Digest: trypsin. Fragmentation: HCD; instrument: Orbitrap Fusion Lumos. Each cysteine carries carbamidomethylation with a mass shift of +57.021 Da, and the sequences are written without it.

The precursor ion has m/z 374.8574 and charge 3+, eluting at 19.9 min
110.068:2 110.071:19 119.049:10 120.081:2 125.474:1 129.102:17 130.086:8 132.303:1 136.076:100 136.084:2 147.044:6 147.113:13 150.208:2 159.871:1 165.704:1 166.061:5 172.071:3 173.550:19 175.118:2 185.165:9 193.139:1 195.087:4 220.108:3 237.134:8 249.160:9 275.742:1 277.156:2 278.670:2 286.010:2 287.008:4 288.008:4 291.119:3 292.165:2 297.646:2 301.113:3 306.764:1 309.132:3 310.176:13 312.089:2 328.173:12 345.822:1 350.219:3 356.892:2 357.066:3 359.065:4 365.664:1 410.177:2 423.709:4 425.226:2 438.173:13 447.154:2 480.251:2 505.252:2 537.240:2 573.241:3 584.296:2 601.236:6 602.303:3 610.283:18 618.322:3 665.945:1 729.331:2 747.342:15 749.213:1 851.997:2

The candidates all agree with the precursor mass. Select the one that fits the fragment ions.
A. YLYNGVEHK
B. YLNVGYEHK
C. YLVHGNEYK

YLVHGNEYK, option C. Matched b and y ions stand at 4 for A, 4 for B and 7 for C.

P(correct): 99%
Peak annotations: 110.071 -> immonium H; 129.102 -> y1-H2O; 130.086 -> y1-NH3; 136.076 -> immonium Y; 147.113 -> y1; 172.071 -> int GN; 195.087 -> int HG; 237.134 -> int VH; 249.160 -> a2; 277.156 -> b2; 292.165 -> y2-H2O; 301.113 -> int GNE; 309.132 -> int HGN; 310.176 -> y2; 350.219 -> int LVH; 365.664 -> y6-NH3^2; 423.709 -> y7^2; 438.173 -> int HGNE; 480.251 -> y8^2; 610.283 -> y5; 729.331 -> y6-H2O; 747.342 -> y6